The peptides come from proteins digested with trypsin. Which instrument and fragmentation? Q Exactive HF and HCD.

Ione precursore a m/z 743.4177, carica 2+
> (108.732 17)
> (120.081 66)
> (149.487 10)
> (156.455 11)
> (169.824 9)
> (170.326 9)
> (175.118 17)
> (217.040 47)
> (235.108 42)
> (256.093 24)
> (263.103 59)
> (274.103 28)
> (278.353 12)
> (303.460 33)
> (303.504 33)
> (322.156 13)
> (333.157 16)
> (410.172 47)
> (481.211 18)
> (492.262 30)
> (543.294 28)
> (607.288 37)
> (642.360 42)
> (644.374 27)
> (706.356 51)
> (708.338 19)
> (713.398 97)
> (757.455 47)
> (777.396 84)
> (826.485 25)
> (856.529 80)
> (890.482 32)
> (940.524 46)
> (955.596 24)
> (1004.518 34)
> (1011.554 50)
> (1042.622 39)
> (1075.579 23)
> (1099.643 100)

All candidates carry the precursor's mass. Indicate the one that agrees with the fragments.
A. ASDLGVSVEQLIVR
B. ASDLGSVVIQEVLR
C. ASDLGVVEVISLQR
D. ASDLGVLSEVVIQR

B
Matched b and y ion counts: 6 for A, 8 for B, 4 for C and 4 for D.

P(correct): 99%
Assignments: y1 = 175.118; y5 = 644.374; y6 = 757.455; y7 = 856.529; y8 = 955.596; y9 = 1042.622; y10 = 1099.643; b3 = 274.103; b3-H2O = 256.093
Looks chimeric with: DFFANLAVDAVM(ox)R, charge 2, m/z 742.86; its peaks: b2 = 263.103; y2 = 322.156; b3 = 410.172; b4 = 481.211; y4 = 492.262; y5 = 607.288; y6 = 706.356; b6 = 708.338; y7 = 777.396; y9 = 1004.518